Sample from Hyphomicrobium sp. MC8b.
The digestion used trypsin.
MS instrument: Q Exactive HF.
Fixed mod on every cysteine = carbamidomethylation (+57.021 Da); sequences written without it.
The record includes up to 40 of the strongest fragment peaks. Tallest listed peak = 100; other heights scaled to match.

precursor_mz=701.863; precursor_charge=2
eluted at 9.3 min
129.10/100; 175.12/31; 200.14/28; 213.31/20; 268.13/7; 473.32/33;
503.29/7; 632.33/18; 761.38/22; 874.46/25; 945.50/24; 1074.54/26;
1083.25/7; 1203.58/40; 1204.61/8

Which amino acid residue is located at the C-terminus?
The residue is arginine (R).

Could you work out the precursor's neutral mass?
The expression (m/z − 1.00728) × 2 evaluates to 1401.711 Da.

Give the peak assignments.
y1 +R 175.12, y4 +AKE 503.29, y5 +E 632.33, y6 +E 761.38, y7 +I 874.46, y8 +A 945.50, y9 +E 1074.54, y10 +E 1203.58, b2 +AK 200.14

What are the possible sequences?
AKEEAIEEAKER (confident, 99%)